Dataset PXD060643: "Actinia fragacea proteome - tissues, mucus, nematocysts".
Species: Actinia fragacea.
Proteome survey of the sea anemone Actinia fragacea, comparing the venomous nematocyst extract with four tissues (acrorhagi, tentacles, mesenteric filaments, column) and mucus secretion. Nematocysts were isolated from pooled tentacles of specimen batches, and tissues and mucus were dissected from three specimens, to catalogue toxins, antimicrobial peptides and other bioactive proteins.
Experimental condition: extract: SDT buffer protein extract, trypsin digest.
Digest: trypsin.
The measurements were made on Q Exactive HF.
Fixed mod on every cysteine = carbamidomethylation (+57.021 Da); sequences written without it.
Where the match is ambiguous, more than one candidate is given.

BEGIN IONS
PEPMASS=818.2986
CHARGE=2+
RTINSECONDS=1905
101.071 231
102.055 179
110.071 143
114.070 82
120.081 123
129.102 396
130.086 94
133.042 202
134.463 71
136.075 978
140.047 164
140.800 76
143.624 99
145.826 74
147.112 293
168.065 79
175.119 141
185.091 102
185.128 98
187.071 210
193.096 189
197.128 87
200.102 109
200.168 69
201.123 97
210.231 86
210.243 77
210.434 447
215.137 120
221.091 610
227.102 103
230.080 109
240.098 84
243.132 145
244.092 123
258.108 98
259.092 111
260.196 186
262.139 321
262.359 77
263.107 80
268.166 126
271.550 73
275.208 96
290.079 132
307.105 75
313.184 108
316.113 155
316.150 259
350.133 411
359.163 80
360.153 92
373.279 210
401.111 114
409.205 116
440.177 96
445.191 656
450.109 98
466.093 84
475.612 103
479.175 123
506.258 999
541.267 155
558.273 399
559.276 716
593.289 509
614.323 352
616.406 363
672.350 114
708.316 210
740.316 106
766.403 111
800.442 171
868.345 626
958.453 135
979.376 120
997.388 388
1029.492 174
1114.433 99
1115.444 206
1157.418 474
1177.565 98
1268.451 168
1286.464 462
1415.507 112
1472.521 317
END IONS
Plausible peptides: {"YGEECECDSPFDK": "near certain, 99%"}
Formula: C67H94N16O28S2; Calculated mass: 1634.5865 Da; Precursor error: -2.3 ppm; Share of listed intensity explained: 52%; Bond coverage: 12 of 12
Matched peaks:
  102.055 imm(E)
  120.081 imm(F)
  129.102 y1-H2O+
  130.086 y1-NH3+
  133.042 imm(C(cam))
  136.075 imm(Y)
  147.112 y1+
  185.091 int(SP)
  187.071 int(GE)
  193.096 a2+
  221.091 b2+
  259.092 int(EE)
  262.139 y2+
  290.079 int(EC)
  316.113 int(GEE)
  350.133 b3+
  360.153 int(PFD)
  409.205 y3+
  450.109 int(CEC)
  479.175 b4+
  506.258 y4+
  593.289 y5+
  708.316 y6+
  868.345 y7+
  979.376 y8-H2O+
  997.388 y8+
  1157.418 y9+
  1268.451 y10-H2O+
  1286.464 y10+
  1415.507 y11+
  1472.521 y12+